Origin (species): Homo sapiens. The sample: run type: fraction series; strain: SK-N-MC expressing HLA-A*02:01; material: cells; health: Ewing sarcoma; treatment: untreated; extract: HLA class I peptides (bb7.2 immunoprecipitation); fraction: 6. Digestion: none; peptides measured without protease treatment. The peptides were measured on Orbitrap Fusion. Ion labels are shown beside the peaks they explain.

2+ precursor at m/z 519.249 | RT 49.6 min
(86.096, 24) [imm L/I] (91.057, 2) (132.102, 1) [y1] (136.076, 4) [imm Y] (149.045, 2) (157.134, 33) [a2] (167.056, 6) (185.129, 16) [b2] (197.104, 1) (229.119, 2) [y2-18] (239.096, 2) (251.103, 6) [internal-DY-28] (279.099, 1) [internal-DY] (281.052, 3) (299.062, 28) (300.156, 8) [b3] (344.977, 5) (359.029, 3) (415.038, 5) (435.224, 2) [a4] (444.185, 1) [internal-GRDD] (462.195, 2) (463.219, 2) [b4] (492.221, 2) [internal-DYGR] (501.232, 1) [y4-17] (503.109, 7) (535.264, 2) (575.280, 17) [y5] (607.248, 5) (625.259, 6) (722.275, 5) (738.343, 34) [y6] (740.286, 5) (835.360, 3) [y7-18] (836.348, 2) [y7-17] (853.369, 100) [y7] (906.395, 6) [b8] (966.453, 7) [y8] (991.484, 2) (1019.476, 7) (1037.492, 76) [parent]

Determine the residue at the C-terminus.
Leucine or isoleucine, symbol L/I.

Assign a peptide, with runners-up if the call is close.
ALDYGRDDL, 0.99

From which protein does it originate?
ER membrane protein complex subunit 2 (EMC2, Q15006), residues 63 to 71.